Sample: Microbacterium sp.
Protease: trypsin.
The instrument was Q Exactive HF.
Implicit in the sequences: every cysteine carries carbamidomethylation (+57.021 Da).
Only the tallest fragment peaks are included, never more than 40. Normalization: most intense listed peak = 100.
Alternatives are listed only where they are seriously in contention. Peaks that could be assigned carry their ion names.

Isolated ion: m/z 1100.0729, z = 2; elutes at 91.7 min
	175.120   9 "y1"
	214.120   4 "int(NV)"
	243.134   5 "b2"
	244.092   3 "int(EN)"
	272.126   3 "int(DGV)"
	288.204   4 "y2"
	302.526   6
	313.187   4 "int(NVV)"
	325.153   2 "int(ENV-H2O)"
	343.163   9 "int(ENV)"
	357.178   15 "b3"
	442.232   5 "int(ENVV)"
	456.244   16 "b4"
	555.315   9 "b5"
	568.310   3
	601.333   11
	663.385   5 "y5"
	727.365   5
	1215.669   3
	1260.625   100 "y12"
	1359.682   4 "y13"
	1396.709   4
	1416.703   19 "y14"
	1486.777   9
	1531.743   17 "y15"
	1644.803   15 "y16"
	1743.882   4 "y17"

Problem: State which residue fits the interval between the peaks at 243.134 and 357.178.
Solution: A residue mass of 114.043, that of asparagine (N), matches the observed gap of 114.044.

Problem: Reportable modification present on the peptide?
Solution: No, none.

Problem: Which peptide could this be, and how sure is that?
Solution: IENVVIDGVPAGGEADFVELR
Reliability: high